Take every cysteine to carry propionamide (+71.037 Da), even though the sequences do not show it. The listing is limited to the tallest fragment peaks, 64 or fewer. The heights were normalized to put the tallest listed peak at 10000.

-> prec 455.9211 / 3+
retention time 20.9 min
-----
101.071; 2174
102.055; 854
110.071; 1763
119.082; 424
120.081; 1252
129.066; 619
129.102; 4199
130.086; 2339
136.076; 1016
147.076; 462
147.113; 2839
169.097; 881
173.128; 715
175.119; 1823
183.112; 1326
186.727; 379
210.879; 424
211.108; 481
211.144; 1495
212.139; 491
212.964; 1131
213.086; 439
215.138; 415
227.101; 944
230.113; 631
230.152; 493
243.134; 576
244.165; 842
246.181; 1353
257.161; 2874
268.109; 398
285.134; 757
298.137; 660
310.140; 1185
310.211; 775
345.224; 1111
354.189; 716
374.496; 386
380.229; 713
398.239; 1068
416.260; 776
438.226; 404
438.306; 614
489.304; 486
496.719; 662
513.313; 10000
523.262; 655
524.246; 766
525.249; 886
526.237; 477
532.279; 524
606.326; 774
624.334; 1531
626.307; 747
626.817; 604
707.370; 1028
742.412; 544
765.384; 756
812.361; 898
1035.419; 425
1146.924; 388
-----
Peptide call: KTPAPETQPALGR
Estimated probability: 99%
Other candidates: none in contention
Modified residues: none | Formula: C59H100N18O19 | Theoretical neutral mass: 1364.7412 Da | Bond coverage: 7 of 12 | Taxon: Bos taurus | Observed mass: 1364.741 Da | Residues whose order the peaks leave open: K1-T2, P3-A4, P5-E6, T7-Q8, L11-G12
Peak annotations: 513.313 -> y(5)+, 257.161 -> y(5)++, 101.071 -> imm. Q, 175.119 -> y(1)+, 624.334 -> b(6)+, 345.224 -> y(3)+, 398.239 -> b(4)+, 707.370 -> b(7)-H2O+, 102.055 -> imm. E, 416.260 -> y(4)+, 606.326 -> b(6)-H2O+, 354.189 -> b(7)-H2O++, 380.229 -> b(4)-H2O+, 298.137 -> int(APE), 742.412 -> y(7)+, 230.152 -> b(2)+, 212.139 -> b(2)-H2O+

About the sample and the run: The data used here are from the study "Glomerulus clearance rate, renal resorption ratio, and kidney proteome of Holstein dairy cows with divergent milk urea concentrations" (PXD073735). Taxon: Bos taurus. Conditions of this sample: strain: German Holstein; material: kidney cortex and medulla; medium: total mixed ration, 15% crude protein. Proteolysis was carried out with trypsin. Tandem mass spectra were obtained on Q Exactive HF.